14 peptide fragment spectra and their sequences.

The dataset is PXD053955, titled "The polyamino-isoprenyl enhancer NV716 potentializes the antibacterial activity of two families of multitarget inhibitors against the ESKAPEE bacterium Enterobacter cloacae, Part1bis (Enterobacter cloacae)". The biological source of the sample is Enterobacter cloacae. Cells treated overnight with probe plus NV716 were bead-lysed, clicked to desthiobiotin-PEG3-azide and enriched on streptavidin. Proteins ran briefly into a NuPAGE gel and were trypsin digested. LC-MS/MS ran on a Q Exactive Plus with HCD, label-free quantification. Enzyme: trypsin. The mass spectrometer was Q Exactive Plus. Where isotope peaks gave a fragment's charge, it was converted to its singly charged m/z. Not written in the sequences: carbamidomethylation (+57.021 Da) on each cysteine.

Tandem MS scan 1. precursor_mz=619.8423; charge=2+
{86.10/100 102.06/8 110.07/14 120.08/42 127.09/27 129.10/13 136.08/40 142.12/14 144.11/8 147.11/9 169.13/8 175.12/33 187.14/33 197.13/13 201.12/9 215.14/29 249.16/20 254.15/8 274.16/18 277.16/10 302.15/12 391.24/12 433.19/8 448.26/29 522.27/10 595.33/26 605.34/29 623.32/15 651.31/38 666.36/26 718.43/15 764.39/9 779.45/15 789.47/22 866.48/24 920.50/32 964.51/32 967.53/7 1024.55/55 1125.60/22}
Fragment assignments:
86.10,immonium L/I
120.08,immonium F
129.10,y1-H2O+
147.11,y1+
187.14,a2+
197.13,b2-H2O+
201.12,internal-SL
215.14,b2+
254.15,b3-H2O+
277.16,y2-NH3+
302.15,internal-FGP
391.24,y3+
448.26,y4+
595.33,y5+
666.36,y6+
779.45,y7+
866.48,y8+
967.53,y9+
1024.55,y10+
1125.60,y11+
Suggested sequence: LTGTSLAFGPFK
Assignment confidence: confident, 99%
Error: -0.5 ppm
Intensity explained: 55%

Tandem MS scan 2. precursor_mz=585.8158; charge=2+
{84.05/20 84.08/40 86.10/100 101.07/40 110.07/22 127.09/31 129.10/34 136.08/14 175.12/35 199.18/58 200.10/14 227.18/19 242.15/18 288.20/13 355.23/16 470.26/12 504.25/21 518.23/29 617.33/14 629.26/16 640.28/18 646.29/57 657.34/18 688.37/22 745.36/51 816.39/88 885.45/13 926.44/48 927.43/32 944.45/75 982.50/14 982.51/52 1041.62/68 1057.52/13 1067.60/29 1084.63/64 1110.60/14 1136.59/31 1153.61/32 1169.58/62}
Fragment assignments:
84.05,immonium Q-NH3
86.10,immonium L/I
101.07,immonium Q
175.12,y1+
199.18,a2+
200.10,internal-QA
227.18,b2+
242.15,internal-LQ
355.23,b3+
518.23,y4+
629.26,y5-NH3+
646.29,y5+
745.36,y6+
816.39,y7+
926.44,y8-H2O+
927.43,y8-NH3+
944.45,y8+
Suggested sequence: ILQAVQNNDR
Assignment confidence: confident, 99%
Error: +1.5 ppm
Intensity explained: 52%

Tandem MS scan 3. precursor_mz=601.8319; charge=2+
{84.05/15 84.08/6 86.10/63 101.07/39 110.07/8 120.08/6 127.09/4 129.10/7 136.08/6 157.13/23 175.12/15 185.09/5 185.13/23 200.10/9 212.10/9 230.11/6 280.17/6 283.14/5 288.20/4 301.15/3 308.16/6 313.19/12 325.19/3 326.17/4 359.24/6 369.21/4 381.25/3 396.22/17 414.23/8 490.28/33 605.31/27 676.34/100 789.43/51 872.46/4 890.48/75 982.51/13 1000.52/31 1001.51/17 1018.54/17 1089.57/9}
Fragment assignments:
84.05,immonium Q-NH3
86.10,immonium L/I
101.07,immonium Q
157.13,a2+
175.12,y1+
185.13,b2+
200.10,internal-AQ
212.10,internal-QT-H2O
230.11,internal-QT
283.14,internal-AQT-H2O
288.20,y2+
301.15,internal-AQT
313.19,b3+
359.24,y3+
396.22,b4-H2O+
414.23,b4+
490.28,y4+
605.31,y5+
676.34,y6+
789.43,y7+
872.46,y8-H2O+
890.48,y8+
1000.52,y9-H2O+
1001.51,y9-NH3+
1018.54,y9+
1089.57,y10+
Suggested sequence: LAQTIADMALR
Assignment confidence: confident, 99%
Error: +0.3 ppm
Intensity explained: 89%

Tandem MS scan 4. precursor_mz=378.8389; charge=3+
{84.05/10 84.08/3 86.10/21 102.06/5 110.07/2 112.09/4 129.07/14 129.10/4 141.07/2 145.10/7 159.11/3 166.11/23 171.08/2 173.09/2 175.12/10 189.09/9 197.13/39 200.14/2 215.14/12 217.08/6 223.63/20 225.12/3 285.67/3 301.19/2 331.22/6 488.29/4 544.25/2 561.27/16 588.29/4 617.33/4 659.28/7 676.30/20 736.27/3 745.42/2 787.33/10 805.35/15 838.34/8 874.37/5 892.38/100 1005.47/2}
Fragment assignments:
84.05,immonium E-H2O
86.10,immonium L/I
102.06,a1+
112.09,immonium R-NH3
166.11,y2++
175.12,y1+
189.09,internal-SE-CO
215.14,a2+
217.08,internal-SE
223.63,y3++
225.12,b2-H2O+
331.22,y2+
544.25,y4-NH3+
561.27,y4+
659.28,y5-NH3+
676.30,y5+
787.33,y6-H2O+
805.35,y6+
874.37,y7-H2O+
892.38,y7+
1005.47,y8+
Suggested sequence: EISEDDDRR
Assignment confidence: confident, 99%
Error: -0.0 ppm
Intensity explained: 73%
Source protein: Ribosome-recycling factor (frr, A0ABD0BS30)
Protein's organism: Enterobacter cloacae

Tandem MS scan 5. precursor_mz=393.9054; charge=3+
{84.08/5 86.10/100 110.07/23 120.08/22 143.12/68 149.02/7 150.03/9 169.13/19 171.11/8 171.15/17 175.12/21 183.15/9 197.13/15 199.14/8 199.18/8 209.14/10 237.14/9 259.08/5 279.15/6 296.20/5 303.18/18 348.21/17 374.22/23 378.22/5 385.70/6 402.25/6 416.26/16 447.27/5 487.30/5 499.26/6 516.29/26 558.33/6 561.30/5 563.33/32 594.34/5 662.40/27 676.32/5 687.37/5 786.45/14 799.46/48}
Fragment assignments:
86.10,immonium L/I
110.07,immonium H
120.08,immonium F
143.12,a2+
171.11,b2+
175.12,y1+
209.14,internal-HV-CO
237.14,internal-HV
303.18,y3+
348.21,internal-PIH
416.26,y4+
447.27,internal-PIHV
563.33,y5+
594.34,internal-PIHVF
662.40,y6+
799.46,y7+
Suggested sequence: GIPIHVFIAGR
Assignment confidence: confident, 99%
Error: +1.7 ppm
Intensity explained: 66%

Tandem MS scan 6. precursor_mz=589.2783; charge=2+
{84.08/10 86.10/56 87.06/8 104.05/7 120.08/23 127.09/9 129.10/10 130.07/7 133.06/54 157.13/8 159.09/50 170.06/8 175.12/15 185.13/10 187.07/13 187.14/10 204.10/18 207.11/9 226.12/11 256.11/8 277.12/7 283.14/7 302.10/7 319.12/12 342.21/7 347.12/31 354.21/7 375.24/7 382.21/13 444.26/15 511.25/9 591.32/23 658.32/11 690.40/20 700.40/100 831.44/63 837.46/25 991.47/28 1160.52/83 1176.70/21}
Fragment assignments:
86.10,immonium L/I
104.05,immonium M
159.09,immonium W
175.12,y1+
319.12,a2+
347.12,b2+
375.24,y3+
700.40,y6+
831.44,y7+
991.47,y8+
Suggested sequence: WCMPVELSR
Assignment confidence: confident, 99%
Error: +0.1 ppm
Intensity explained: 44%

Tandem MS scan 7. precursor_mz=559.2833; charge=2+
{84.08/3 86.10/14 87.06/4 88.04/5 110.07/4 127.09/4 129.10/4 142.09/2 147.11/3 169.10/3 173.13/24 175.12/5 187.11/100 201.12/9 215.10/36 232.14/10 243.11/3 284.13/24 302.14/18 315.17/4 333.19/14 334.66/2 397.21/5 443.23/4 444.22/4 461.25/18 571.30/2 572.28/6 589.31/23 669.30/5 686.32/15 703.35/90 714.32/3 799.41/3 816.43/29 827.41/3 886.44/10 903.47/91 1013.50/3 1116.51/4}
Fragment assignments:
86.10,immonium L/I
87.06,immonium N
88.04,a1+
173.13,internal-SL-CO
175.12,y1+
187.11,a2+
201.12,internal-SL
215.10,b2+
232.14,y2+
243.11,internal-NQ
284.13,b3-H2O+
302.14,b3+
315.17,internal-SLN
333.19,y3+
397.21,b4-H2O+
444.22,y4-NH3+
461.25,y4+
571.30,y5-H2O+
572.28,y5-NH3+
589.31,y5+
686.32,y6-NH3+
703.35,y6+
799.41,y7-NH3+
816.43,y7+
903.47,y8+
Suggested sequence: DVSLNQQTGR
Assignment confidence: confident, 99%
Error: -0.3 ppm
Intensity explained: 91%
Source protein: Gfo/Idh/MocA family oxidoreductase (HWQ14_13500, A0A7H8UFD8)
Protein's organism: Enterobacter cloacae

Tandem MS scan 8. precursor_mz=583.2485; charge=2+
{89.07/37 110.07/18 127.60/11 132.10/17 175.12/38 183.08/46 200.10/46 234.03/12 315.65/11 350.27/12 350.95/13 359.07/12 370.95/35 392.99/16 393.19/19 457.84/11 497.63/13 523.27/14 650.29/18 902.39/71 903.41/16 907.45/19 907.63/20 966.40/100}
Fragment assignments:
175.12,y1+
183.08,b2-NH3+
200.10,b2+
393.19,y3+
650.29,y5+
966.40,y9+
Suggested sequence: AQGGSDEQAM(+15.99)R
Assignment confidence: fairly confident, 90%
Error: -0.4 ppm
Intensity explained: 43%

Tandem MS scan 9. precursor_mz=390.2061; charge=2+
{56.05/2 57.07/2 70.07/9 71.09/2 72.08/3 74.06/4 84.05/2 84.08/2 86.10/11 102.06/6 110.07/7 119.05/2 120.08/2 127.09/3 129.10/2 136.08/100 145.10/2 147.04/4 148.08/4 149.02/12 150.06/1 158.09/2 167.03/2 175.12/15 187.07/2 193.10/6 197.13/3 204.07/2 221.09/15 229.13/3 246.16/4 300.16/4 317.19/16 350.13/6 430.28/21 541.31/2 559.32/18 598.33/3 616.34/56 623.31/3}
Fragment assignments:
84.05,immonium E-H2O
86.10,immonium L/I
102.06,immonium E
136.08,immonium Y
158.09,y1-NH3+
175.12,y1+
187.07,internal-GE
193.10,a2+
221.09,b2+
229.13,y2-NH3+
246.16,y2+
300.16,y3-NH3+
317.19,y3+
350.13,b3+
430.28,y4+
541.31,y5-H2O+
559.32,y5+
598.33,y6-H2O+
616.34,y6+
Suggested sequence: YGEIAAR
Assignment confidence: confident, 99%
Error: +0.4 ppm
Intensity explained: 80%

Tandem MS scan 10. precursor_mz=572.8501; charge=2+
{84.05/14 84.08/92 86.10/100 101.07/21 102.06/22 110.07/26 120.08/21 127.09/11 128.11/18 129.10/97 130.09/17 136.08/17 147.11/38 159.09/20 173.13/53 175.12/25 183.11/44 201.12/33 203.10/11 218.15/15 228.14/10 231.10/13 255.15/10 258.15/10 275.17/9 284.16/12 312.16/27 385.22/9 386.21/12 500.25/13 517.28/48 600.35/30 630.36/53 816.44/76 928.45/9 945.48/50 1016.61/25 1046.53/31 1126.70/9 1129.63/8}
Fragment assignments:
84.05,immonium E-H2O
84.08,immonium K-NH3
86.10,immonium L/I
102.06,immonium E
129.10,y1-H2O+
130.09,y1-NH3+
147.11,y1+
201.12,y2-NH3+
218.15,y2+
228.14,b5-H2O++
258.15,internal-ASV
1016.61,y10+
Suggested sequence: KSASVLVELAK
Assignment confidence: fairly confident, 90%
Error: -0.6 ppm
Intensity explained: 41%

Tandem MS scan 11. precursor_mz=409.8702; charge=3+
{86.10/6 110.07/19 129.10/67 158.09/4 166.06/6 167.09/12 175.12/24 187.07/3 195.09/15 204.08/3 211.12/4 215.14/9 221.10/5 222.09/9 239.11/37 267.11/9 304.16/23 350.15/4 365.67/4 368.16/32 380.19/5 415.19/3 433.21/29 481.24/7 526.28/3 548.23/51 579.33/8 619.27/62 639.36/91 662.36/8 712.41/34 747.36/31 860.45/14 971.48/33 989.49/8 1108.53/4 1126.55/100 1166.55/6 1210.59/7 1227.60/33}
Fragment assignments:
86.10,immonium L/I
110.07,immonium H
158.09,y1-NH3+
175.12,y1+
187.07,internal-AD
211.12,a2+
221.10,b2-H2O+
239.11,b2+
267.11,internal-HE
304.16,y2+
350.15,b3-H2O+
365.67,y6-NH3++
368.16,b3+
380.19,internal-HEL
415.19,y3-H2O+
433.21,y3+
481.24,b4+
548.23,y4+
619.27,y5+
662.36,b6-H2O+
747.36,y6+
860.45,y7+
971.48,y8-H2O+
989.49,y8+
1126.55,y9+
1227.60,parent+
Suggested sequence: THELKADEER
Assignment confidence: confident, 99%
Error: -0.3 ppm
Intensity explained: 67%
Source protein: Trigger factor (tig, A0AB37VSJ5)
Protein's organism: Enterobacter cloacae

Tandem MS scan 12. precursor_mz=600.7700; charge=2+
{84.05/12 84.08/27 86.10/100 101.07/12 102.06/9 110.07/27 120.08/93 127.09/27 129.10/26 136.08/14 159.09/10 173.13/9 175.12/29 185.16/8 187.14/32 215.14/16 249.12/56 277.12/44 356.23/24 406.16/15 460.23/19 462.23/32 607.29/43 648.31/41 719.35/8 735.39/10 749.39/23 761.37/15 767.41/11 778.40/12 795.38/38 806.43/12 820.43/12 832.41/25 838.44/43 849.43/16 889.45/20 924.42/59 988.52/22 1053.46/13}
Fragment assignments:
84.05,immonium E-H2O
102.06,immonium E
120.08,immonium F
159.09,immonium W
175.12,y1+
249.12,a2+
277.12,b2+
406.16,b3+
462.23,y4+
648.31,y5+
795.38,y6+
924.42,y7+
1053.46,y8+
Suggested sequence: FEEFWSAER
Assignment confidence: confident, 99%
Error: +0.6 ppm
Intensity explained: 42%

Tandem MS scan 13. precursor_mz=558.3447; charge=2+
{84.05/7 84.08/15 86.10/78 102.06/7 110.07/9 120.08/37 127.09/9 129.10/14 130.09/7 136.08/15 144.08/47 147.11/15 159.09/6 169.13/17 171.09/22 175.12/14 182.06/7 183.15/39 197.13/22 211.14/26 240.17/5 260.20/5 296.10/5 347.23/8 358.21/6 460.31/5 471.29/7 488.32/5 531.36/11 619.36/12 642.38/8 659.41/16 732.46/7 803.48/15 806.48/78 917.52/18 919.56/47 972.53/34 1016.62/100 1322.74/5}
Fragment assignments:
84.05,immonium Q-NH3
84.08,immonium K-NH3
86.10,immonium L/I
120.08,immonium F
129.10,y1-H2O+
130.09,y1-NH3+
147.11,y1+
169.13,a2+
183.15,internal-PL-CO
197.13,b2+
211.14,internal-PL
260.20,y2+
347.23,y3+
358.21,internal-PLF
460.31,y4+
531.36,y5+
642.38,y6-NH3+
659.41,y6+
806.48,y7+
919.56,y8+
1016.62,y9+
Suggested sequence: VPLFQALSLK
Assignment confidence: confident, 99%
Error: -0.2 ppm
Intensity explained: 69%
Source protein: Glycosyltransferase family 4 protein (HWQ14_12980, A0A7H8UF14)
Protein's organism: Enterobacter cloacae

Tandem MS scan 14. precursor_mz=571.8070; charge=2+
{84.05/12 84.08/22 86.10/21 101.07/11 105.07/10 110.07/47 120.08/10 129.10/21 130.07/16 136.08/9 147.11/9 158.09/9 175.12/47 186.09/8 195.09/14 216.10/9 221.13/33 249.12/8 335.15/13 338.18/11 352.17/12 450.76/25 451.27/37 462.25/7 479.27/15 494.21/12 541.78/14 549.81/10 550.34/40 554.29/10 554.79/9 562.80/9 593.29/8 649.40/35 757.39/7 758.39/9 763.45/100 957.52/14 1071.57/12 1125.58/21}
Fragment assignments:
86.10,immonium L/I
110.07,immonium H
136.08,immonium Y
158.09,a2+
175.12,y1+
186.09,b2+
195.09,internal-GH
338.18,y2+
450.76,y7++
451.27,y3+
479.27,y8++
494.21,b5+
550.34,y4+
562.80,parent-H2O++
593.29,b6+
649.40,y5+
763.45,y6+
957.52,y8+
1071.57,y9+
Suggested sequence: ANGHNVVIYR
Assignment confidence: confident, 99%
Error: +0.2 ppm
Intensity explained: 63%
Source protein: Anthranilate phosphoribosyltransferase (trpD, A0A3R8Z0A7)
Protein's organism: Enterobacter cloacae